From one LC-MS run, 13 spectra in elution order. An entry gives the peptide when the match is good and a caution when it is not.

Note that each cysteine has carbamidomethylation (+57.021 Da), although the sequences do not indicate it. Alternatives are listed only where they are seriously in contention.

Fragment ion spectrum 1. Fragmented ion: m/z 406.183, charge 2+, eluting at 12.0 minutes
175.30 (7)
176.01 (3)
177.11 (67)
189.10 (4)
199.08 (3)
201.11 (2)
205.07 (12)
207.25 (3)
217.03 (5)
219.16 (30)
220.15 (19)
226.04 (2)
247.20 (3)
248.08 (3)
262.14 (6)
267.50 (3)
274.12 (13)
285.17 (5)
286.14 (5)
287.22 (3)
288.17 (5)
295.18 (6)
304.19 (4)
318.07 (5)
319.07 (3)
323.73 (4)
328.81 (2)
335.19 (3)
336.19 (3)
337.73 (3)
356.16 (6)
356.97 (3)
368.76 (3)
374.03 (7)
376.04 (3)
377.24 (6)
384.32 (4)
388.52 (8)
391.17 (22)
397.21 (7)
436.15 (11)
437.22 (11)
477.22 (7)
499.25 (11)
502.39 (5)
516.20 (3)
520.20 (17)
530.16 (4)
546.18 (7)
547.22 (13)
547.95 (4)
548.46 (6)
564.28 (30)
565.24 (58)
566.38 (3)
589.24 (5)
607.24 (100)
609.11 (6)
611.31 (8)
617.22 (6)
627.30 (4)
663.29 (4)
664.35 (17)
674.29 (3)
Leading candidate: GFSESER
Confidence: probable, 95%
Intensity explained: 38%
Cleavages seen: 4 of 6
From protein: eIF5-mimic protein 2 (Bzw1, Q9CQC6)
Organism: Mus musculus
Residues whose order the peaks leave open: G1-F2, E6-R7
Matched peaks: 304.19 (y2); 391.17 (y3); 520.20 (y4); 607.24 (y5); 205.07 (b2); 286.14 (y2-H2O); 589.24 (y5-H2O); 274.12 (b3-H2O); 177.11 (a2)

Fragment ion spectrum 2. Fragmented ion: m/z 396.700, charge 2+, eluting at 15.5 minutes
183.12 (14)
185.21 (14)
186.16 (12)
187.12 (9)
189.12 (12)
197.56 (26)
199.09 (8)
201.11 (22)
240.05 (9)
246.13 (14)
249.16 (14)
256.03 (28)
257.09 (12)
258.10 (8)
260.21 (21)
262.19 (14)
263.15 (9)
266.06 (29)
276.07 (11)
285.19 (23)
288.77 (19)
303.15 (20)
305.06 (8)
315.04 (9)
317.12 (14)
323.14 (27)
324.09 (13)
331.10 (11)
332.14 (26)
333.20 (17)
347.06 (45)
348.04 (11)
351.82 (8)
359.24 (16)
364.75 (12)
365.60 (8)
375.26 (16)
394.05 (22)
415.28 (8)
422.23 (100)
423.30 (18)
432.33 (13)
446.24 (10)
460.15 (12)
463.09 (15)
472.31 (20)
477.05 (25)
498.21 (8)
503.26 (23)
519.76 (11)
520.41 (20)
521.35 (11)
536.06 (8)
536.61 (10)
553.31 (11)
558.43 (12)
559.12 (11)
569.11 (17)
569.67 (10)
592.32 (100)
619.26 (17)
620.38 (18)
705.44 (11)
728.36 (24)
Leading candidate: no reliable match

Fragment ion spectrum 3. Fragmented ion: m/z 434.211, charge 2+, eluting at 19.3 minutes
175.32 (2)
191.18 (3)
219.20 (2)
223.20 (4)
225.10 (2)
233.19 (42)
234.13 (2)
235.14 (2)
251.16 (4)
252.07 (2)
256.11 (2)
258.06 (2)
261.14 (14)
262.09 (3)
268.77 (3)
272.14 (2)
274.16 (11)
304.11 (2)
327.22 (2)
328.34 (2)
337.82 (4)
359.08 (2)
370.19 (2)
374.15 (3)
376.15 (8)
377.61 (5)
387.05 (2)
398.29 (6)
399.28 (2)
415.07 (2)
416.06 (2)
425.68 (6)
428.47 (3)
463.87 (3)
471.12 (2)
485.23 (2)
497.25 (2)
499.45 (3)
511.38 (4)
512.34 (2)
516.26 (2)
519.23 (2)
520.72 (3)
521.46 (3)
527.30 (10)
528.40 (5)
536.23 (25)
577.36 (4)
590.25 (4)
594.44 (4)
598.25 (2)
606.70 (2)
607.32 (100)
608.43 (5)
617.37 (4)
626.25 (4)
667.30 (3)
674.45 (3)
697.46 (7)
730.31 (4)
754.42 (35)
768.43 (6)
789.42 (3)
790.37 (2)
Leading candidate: LFACSNR
Confidence: favoured, 80%
Next best: other, outside chance, 20%
Matched peaks: 376.15 (y3); 536.23 (y4); 607.32 (y5); 754.42 (y6); 261.14 (b2); 272.14 (y2-NH3); 519.23 (y4-NH3); 590.25 (y5-NH3); 233.19 (a2); 608.43 (y5 13C)

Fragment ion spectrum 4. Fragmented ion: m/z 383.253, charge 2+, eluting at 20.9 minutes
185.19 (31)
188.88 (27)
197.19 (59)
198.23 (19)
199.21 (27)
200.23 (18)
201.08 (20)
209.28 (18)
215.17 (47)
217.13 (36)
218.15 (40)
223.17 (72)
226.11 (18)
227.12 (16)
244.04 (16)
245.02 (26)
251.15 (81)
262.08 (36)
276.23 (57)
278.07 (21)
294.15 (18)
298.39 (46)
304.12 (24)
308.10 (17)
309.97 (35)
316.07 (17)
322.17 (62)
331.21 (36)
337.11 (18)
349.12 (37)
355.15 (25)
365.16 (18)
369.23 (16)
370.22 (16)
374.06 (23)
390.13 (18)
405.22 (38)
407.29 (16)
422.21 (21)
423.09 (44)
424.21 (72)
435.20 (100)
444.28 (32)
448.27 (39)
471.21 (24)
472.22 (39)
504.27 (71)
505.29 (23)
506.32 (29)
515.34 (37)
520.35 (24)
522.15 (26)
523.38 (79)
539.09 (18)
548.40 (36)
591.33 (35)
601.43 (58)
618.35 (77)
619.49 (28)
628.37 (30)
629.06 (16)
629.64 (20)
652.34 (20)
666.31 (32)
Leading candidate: HLAILAK
Confidence: probable, 90%
Intensity explained: 27%
Cleavages seen: 5 of 6
From protein: Thioredoxin domain-containing protein 9 (Txndc9, Q9CQ79)
Organism: Mus musculus
Residues whose order the peaks leave open: A6-K7
Matched peaks: 218.15 (y2); 331.21 (y3); 444.28 (y4); 515.34 (y5); 628.37 (y6); 251.15 (b2); 322.17 (b3); 435.20 (b4); 548.40 (b5); 201.08 (y2-NH3); 304.12 (b3-H2O); 223.17 (a2); 294.15 (a3)

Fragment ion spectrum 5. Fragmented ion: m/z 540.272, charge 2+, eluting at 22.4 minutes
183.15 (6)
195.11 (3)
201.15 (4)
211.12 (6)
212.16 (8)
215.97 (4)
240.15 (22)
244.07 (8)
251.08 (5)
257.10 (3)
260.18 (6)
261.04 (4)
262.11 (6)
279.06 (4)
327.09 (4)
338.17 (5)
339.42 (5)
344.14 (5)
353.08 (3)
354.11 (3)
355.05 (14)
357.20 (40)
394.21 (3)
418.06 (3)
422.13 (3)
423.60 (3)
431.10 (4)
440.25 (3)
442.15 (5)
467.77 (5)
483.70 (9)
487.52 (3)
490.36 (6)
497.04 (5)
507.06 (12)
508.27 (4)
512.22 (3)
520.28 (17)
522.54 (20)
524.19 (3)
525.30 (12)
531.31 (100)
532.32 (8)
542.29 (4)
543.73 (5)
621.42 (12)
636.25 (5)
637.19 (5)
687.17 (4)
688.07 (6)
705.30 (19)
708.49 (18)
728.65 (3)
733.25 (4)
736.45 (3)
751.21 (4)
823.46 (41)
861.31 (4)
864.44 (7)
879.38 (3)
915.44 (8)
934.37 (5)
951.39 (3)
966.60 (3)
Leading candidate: QQDSTYPIK
Confidence: secure, 98%
Intensity explained: 57%
Cleavages seen: 7 of 8
From protein: Dolichyl-diphosphooligosaccharide--protein glycosyltransferase subunit STT3A (Stt3a, P46978)
Organism: Mus musculus
Residues whose order the peaks leave open: I8-K9
Matched peaks: 260.18 (y2); 357.20 (y3); 520.28 (y4); 621.42 (y5); 708.49 (y6); 823.46 (y7); 951.39 (y8); 257.10 (b2); 240.15 (b2-NH3); 354.11 (b3-H2O); 442.15 (b4-NH3); 542.29 (b5-H2O); 705.30 (b6-H2O); 915.44 (b8-H2O); 344.14 (a3); 355.05 (b3-NH3 or y6^2); 531.31 (precursor-H2O^2)

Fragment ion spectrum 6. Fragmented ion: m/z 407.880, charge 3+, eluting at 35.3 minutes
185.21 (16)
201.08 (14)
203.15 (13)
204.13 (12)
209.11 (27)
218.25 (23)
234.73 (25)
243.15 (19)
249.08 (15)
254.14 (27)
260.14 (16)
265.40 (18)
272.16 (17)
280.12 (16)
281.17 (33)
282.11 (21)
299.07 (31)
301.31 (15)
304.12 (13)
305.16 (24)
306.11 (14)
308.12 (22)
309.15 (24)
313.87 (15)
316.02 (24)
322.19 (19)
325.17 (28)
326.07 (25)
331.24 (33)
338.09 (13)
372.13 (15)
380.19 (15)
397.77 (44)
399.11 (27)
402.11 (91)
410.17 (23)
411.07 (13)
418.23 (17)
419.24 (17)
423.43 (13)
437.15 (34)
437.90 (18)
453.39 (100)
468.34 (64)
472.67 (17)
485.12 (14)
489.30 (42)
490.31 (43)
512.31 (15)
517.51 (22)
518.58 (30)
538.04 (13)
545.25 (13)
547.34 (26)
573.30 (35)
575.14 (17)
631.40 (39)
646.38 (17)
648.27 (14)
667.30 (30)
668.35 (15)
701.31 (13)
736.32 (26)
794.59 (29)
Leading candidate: QGLEYYHALK
Confidence: secure, 99%
Intensity explained: 26%
Cleavages seen: 7 of 9
From protein: Acylamino-acid-releasing enzyme (Apeh, Q8R146)
Organism: Mus musculus
Residues whose order the peaks leave open: G2-L3, L9-K10
Matched peaks: 260.14 (y2); 331.24 (y3); 468.34 (y4); 631.40 (y5); 397.77 (y6^2); 547.34 (y9^2); 299.07 (b3); 281.17 (b3-H2O); 736.32 (b6-H2O); 402.11 (precursor-H2O^3)

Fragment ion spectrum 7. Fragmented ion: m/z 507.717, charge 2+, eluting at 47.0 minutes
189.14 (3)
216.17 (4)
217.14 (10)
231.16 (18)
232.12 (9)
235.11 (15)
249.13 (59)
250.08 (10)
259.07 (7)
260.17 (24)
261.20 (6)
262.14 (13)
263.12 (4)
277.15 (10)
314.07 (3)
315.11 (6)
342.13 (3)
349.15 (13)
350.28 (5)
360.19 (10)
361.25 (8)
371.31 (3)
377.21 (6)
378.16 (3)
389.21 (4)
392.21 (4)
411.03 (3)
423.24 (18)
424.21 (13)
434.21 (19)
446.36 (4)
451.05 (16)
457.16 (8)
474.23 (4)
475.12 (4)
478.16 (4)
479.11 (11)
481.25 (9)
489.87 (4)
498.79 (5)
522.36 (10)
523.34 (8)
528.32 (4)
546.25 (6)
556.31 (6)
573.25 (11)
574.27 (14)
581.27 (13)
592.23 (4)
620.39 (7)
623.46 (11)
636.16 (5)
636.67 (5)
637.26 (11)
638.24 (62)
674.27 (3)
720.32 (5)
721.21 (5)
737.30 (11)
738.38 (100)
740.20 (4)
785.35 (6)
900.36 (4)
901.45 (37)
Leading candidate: no reliable match

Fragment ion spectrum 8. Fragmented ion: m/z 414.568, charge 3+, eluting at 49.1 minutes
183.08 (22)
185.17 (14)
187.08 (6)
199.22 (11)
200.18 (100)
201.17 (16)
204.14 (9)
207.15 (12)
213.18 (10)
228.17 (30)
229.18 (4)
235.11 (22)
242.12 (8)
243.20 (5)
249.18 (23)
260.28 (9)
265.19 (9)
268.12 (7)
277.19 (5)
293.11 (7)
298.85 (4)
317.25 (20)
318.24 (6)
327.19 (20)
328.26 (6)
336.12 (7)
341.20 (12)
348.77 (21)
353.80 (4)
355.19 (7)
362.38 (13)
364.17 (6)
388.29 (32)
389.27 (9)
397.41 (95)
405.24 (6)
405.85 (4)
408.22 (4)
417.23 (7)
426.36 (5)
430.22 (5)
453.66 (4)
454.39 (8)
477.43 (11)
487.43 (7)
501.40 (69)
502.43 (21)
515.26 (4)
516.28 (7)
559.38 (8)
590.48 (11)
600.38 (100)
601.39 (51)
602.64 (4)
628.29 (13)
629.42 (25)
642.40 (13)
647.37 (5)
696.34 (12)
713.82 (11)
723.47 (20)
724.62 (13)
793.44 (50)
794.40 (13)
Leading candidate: TAYLPHELLGK
Confidence: probable, 95%
Intensity explained: 25%
Cleavages seen: 7 of 10
From protein: Small ribosomal subunit protein mS29 (Dap3, Q9ER88)
Organism: Mus musculus
Residues whose order the peaks leave open: T1-Y3, G10-K11
Matched peaks: 204.14 (y2); 317.25 (y3); 430.22 (y4); 559.38 (y5); 696.34 (y6); 348.77 (y6^2); 793.44 (y7); 397.41 (y7^2); 336.12 (b3); 187.08 (y2-NH3); 388.29 (y7-H2O^2); 794.40 (y7 13C)

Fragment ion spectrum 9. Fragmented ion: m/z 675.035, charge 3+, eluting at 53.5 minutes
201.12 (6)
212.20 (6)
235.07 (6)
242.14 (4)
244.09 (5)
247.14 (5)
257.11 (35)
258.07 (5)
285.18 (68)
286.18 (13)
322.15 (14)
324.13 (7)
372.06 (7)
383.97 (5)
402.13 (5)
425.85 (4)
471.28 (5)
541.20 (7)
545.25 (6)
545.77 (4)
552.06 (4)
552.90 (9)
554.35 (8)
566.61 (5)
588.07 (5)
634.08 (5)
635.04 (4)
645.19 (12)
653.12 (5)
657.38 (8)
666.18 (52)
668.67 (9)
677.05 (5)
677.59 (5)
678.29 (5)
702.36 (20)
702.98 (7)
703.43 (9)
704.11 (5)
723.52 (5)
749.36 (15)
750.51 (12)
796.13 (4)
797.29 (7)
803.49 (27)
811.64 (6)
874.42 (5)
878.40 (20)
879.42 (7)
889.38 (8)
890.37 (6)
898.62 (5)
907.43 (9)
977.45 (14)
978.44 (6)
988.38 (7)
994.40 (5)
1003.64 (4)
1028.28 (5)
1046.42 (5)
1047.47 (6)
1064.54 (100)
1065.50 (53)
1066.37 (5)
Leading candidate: LVANHVASDISLTGGSVVQR
Confidence: probable, 90%
Intensity explained: 21%
Cleavages seen: 6 of 19
From protein: Protein sel-1 homolog 1 (Sel1l, Q9Z2G6)
Organism: Mus musculus
Residues whose order the peaks leave open: L1-D9, I10-S11, G15-V17, V18-R20
Matched peaks: 645.19 (y6); 702.36 (y7); 803.49 (y8); 907.43 (b9); 554.35 (b11^2); 811.64 (b17^2); 285.18 (y2-H2O); 889.38 (b9-H2O)

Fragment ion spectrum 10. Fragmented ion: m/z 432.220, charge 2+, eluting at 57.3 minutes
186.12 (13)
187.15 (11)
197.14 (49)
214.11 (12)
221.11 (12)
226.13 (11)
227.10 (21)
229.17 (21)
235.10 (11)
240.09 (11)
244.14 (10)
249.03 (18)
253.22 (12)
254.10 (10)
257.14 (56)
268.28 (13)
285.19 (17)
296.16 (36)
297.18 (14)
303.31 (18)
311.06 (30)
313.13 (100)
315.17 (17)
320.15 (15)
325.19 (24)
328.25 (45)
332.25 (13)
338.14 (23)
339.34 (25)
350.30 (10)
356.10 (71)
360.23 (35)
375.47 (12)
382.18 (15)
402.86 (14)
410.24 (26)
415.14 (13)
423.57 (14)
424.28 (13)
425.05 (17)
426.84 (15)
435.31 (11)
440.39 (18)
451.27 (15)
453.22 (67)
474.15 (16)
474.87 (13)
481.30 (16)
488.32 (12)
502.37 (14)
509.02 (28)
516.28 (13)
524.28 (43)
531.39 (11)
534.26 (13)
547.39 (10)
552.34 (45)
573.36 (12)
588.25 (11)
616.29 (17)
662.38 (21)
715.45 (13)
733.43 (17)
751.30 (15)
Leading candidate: unassigned

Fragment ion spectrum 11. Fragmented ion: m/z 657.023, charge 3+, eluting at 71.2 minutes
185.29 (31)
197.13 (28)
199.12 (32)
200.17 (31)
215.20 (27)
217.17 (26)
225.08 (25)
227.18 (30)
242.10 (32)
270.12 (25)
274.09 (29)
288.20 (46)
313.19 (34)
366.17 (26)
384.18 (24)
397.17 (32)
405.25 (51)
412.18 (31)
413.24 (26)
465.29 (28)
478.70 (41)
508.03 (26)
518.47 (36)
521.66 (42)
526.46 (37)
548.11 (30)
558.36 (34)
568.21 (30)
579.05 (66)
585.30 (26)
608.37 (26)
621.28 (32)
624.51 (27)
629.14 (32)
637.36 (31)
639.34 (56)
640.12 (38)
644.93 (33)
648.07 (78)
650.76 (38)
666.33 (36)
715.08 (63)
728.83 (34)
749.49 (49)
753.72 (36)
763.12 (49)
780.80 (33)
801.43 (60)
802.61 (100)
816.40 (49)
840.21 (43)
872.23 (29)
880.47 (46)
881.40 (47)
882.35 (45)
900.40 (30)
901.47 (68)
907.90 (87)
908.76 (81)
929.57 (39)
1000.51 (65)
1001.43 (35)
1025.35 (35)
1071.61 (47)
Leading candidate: unassigned

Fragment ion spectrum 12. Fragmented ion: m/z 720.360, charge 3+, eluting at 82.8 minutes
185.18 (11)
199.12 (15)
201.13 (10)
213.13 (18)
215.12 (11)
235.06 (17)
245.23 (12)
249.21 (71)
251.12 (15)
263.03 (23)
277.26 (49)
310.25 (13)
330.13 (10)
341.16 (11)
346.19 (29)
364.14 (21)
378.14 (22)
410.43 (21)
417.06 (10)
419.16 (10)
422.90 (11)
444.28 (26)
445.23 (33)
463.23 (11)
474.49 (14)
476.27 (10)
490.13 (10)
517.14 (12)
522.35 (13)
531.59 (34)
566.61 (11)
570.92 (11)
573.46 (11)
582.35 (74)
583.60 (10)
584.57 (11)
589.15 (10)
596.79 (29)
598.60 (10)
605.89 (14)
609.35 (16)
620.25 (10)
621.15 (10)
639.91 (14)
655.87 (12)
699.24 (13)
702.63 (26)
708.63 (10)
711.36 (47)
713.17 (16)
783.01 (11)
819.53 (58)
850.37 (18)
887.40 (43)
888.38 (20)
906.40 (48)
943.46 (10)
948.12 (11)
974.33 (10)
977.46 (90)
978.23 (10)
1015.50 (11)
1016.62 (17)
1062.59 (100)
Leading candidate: not identified

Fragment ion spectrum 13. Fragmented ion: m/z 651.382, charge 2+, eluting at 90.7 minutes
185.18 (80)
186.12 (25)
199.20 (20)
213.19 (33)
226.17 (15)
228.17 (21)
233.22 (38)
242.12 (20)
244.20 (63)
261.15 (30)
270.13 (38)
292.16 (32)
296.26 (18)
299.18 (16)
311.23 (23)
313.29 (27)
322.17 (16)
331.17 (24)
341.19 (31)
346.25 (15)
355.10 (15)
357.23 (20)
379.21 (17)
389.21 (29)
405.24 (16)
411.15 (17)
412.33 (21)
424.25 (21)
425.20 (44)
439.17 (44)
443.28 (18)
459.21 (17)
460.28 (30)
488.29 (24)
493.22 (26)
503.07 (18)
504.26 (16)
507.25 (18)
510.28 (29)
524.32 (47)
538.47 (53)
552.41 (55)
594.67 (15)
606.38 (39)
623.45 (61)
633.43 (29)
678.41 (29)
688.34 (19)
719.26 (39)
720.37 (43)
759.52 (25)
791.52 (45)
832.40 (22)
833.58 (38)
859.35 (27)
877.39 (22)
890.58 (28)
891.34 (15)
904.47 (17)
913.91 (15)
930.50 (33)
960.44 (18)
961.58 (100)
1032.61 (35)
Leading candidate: VGLAAVIIQDFR
Confidence: probable, 85%
Next best: other, outside chance, 15%
Intensity explained: 23%
Cleavages seen: 6 of 11
From protein: Probable arginine--tRNA ligase, mitochondrial (Rars2, Q3U186)
Organism: Mus musculus
Residues whose order the peaks leave open: V1-L3, I8-D10, F11-R12
Matched peaks: 322.17 (y2); 678.41 (y5); 791.52 (y6); 890.58 (y7); 961.58 (y8); 1032.61 (y9); 270.13 (b3); 341.19 (b4); 412.33 (b5); 606.38 (b7-H2O); 242.12 (a3); 313.29 (a4)

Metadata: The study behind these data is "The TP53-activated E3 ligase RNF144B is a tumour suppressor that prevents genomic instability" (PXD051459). Sample: Mus musculus. Peptides were produced with trypsin as the protease. Acquisition: HCD on Orbitrap Eclipse. Expect fragment mass errors of up to 0.5 m/z.